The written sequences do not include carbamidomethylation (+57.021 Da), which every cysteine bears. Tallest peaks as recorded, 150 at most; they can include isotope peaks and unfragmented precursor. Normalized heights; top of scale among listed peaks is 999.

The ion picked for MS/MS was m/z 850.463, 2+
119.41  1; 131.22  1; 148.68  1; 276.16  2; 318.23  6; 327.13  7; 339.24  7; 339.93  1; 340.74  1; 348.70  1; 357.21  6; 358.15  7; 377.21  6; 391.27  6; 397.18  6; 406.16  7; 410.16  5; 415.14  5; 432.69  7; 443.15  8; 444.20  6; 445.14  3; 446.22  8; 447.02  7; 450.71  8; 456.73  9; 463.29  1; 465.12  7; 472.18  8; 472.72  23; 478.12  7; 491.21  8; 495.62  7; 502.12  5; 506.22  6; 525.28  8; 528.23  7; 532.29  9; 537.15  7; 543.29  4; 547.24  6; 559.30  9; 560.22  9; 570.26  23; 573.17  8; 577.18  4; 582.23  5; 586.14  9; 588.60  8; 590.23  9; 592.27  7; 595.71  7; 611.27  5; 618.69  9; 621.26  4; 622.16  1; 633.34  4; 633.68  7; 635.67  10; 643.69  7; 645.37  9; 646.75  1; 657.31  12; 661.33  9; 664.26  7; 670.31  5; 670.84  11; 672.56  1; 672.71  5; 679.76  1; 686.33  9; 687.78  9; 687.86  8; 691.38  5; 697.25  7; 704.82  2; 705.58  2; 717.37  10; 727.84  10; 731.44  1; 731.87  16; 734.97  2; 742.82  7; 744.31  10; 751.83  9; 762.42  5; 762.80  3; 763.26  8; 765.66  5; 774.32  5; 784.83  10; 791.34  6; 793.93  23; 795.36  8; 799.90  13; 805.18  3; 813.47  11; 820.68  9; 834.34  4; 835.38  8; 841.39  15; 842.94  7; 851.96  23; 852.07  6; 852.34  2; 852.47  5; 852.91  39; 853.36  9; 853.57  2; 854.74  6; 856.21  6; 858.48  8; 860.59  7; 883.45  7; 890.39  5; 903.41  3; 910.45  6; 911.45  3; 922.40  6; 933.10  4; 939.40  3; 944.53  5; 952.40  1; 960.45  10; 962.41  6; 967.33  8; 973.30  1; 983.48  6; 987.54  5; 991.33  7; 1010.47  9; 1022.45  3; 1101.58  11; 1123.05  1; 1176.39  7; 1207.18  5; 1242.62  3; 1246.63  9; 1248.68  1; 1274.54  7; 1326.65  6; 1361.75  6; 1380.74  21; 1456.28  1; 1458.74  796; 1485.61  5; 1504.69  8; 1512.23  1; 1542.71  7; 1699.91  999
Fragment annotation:
| m/z | ion |
|---|---|
| 532.29 | y4 |
| 645.37 | y5 |
| 987.54 | y8 |
| 1101.58 | y9 |
| 1458.74 | y12 |
| 793.93 | y13^2 |
| 339.24 | b3 |
| 1246.63 | y10-H2O |
| 1699.91 | prec |
Sequence: IKPPYNVNELTQQR
ID confidence: weak

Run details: Sample species: Flavobacterium johnsoniae. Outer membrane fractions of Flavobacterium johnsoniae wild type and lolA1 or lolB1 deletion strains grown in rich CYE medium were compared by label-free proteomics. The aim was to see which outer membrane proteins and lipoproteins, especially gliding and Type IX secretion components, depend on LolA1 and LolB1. Protease used: trypsin. Instrument | timsTOF Pro.